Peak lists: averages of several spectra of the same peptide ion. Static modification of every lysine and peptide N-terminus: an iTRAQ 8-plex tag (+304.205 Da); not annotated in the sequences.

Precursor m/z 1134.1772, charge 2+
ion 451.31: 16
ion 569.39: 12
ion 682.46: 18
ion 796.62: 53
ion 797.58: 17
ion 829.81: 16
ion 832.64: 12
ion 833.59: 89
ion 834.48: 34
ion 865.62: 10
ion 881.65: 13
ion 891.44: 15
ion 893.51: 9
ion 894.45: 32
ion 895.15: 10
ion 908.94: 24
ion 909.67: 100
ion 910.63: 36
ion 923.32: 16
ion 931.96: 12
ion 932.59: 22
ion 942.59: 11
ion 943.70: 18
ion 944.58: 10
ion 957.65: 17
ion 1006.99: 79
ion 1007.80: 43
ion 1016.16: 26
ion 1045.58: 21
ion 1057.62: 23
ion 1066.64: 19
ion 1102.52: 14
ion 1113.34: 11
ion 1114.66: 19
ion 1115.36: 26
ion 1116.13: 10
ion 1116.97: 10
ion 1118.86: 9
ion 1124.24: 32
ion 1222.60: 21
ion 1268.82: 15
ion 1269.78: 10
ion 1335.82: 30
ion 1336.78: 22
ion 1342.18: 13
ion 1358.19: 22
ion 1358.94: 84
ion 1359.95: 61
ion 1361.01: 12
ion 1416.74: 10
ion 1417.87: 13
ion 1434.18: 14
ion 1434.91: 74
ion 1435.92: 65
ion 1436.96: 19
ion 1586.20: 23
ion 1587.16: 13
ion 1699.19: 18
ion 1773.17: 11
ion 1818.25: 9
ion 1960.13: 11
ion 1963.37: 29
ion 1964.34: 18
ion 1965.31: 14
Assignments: 909.67 -> b(5) | 833.59 -> y(5) | 1358.94 -> y(10) | 1434.91 -> b(10) | 1435.92 -> b(10) isotope | 1359.95 -> y(10) isotope | 796.62 -> b(4) | 910.63 -> b(5) isotope | 834.48 -> y(5) isotope | 1335.82 -> b(9) | 1586.20 -> y(12) | 932.59 -> y(6) | 1336.78 -> b(9) isotope | 1222.60 -> b(8) | 1045.58 -> y(7) | 682.46 -> b(3) | 1699.19 -> y(13) | 797.58 -> b(4) isotope | 451.31 -> y(1) | 891.44 -> b(5)-H2O | 881.65 -> a(5) | 1417.87 -> b(10)-NH3 | 1587.16 -> y(12) isotope | 931.96 -> y(14)++ | 569.39 -> b(2)
Peptide call: TYLNLPSEIVPATLK
Probability correct: 0.99
Calculated monoisotopic mass: 2266.3398 Da
Explained intensity: 55%
Backbone bonds with an ion: 9 of 14

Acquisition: Sample species: Arabidopsis thaliana. For these spectra the fragmentation method was CID. Expect fragment mass errors of up to 0.5 m/z.